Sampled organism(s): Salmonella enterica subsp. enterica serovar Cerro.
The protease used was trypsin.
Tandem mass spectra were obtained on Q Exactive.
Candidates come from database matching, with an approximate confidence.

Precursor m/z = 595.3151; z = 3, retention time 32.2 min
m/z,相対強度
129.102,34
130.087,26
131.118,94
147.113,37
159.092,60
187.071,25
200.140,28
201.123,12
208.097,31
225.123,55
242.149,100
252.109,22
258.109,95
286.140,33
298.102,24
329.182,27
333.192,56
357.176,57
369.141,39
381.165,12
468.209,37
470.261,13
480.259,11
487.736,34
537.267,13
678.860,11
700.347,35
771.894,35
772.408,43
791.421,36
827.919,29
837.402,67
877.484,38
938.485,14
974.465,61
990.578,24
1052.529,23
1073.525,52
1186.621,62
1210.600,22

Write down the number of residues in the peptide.
Peptide length = 15 residues.

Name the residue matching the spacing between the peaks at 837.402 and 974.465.
The gap amounts to 137.063; the matching residue is histidine (H) at residue mass 137.059.

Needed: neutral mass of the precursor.
(m/z − 1.00728) × 3 = 1782.923 Da.

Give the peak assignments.
242.149 b2
258.109 int ADA
837.402 y6
1186.621 y9
974.465 y7
159.092 Imm-W
357.176 int ADAV
333.192 y2
225.123 b2-NH3
1073.525 y8
147.113 y1
771.894 y13 2+
700.347 y5
129.102 y1-H2O
487.736 y7 2+
286.140 int DAV
130.087 y1-NH3
187.071 int AD
537.267 y8 2+
678.860 y11 2+
480.259 y3

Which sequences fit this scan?
1. LQADAVIVHHGYFWK, 0.99

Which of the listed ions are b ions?
b2.

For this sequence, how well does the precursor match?
Theoretical m/z = 595.3141, thus error = +1.6 ppm.